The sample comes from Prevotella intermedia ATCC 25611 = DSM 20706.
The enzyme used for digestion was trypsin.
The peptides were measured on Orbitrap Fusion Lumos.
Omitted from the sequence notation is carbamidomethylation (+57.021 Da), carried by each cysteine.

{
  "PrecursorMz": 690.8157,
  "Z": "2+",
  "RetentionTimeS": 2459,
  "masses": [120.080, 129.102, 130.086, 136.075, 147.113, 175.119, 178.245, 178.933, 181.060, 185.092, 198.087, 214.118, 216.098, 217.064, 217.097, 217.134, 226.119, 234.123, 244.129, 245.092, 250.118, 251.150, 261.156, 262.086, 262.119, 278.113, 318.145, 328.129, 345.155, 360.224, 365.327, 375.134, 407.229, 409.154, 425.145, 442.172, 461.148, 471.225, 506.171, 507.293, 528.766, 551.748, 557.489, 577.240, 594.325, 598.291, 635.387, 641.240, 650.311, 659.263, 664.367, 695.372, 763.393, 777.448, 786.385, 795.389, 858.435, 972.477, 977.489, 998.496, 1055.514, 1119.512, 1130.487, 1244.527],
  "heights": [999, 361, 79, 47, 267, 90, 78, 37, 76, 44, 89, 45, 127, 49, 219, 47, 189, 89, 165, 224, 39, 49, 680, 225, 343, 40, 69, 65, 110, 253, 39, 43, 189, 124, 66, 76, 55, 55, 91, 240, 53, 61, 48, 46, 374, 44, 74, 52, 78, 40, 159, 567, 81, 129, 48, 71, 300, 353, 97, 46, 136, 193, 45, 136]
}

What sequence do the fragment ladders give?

The neutral mass of the precursor (m/z 690.8157, 2+) is 1379.617 Da.

Reading from the C-terminal end, the y series starts at water plus a proton (19.018):
y1 147.113: +128.095 = K
y2 261.156: +114.043 = N
y3 360.224: +99.068 = V
y4 507.293: +147.069 = F
y5 594.325: +87.032 = S
y6 695.372: +101.047 = T
y7 858.435: +163.063 = Y
y8 972.477: +114.042 = N
y9 1119.512: +147.035 = M(+15.99)
End of the y ladder to MH+: 261.11 = a gap that could be F + N

From the N-terminus, the b series, with one proton (1.007) as its origin:
b2 262.119: +261.112 = a gap that could be F + N
b3 409.154: +147.035 = M(+15.99)

That gives (261.112 Da)M[+15.9949]NYTSFVNK; these steps do not settle the rest.

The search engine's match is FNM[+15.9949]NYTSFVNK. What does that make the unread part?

- FN: calculated 261.111, observed 261.112
Its calculated mass is 1379.618 Da, and the precursor gives 1379.617.

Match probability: 0.99
Annotation: immonium F (120.080), y1-H2O (129.102), y1-NH3 (130.086), immonium Y (136.075), y1 (147.113), int(VN) (214.118), a2 (234.123), y2-NH3 (244.129), b2-NH3 (245.092), int(NY-CO) (250.118), y2 (261.156), int(NM[+15.9949]) (262.086), b2 (262.119), int(NY) (278.113), b3-CH4SO (345.155), y3 (360.224), b3 (409.154), b4-NH3 (506.171), y4 (507.293), y9-NH3^2 (551.748), y5 (594.325), y6 (695.372), y7 (858.435), y8 (972.477), y9-CH4SO (1055.514), y9 (1119.512)